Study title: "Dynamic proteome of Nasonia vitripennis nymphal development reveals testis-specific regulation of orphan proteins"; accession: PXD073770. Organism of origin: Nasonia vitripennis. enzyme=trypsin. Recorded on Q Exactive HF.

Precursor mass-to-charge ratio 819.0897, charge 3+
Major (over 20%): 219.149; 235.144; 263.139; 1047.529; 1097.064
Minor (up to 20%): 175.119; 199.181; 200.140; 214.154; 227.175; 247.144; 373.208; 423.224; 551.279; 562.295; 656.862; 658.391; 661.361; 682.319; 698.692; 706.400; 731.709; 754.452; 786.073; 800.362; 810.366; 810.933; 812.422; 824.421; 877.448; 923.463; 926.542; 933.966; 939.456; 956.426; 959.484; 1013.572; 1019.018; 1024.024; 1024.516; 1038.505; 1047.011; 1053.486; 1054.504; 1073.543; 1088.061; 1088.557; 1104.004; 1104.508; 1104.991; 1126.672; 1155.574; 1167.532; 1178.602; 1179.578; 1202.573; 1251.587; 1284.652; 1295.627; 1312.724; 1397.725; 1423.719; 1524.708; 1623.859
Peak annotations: 423.22 -> y3 +FEK, 551.28 -> y4 +Q, 682.32 -> y5 +M, 923.46 -> y7 +LQ, 1167.53 -> y9 +ED, 1295.63 -> y10 +K, 1423.72 -> y11 +K, 812.42 -> y13^2 +SI, 933.97 -> y15^2 +NE, 1019.02 -> y17^2 +GL, 1047.53 -> y18^2 +G, 698.69 -> y18^3, 1097.06 -> y19^2 +V, 731.71 -> y19^3, 1178.60 -> y20^2 +Y, 263.14 -> b2 +VY, 1088.06 -> y19-H2O^2, 1088.56 -> y19-NH3^2, 235.14 -> a2
Possible peptides:
- VYVGGLNESIKKEDLQMQFEK (0.99)
Elemental formula: C109H175N27O35S; Theoretical neutral mass: 2454.2465 Da; Matched intensity: 59%; Bond coverage: 13 of 20; Source protein: RRM domain-containing protein (A0A7M7Q5Y7); Protein positions: 9-29; Species: Nasonia vitripennis; Measured neutral mass: 2454.247 Da; Stretches of unproven order: G5-L6, N7-E8, S9-I10, E13-D14, L15-Q16, F19-K21
Apparently also in the isolation window: FVDGLM(+15.99)IHSGEPTNDYVNTATR, charge 3, m/z 818.39; its peaks: 175.12 -> y1, 247.14 -> b2, 562.30 -> y5, 661.36 -> y6, 824.42 -> y7, 939.46 -> y8, 1251.59 -> y11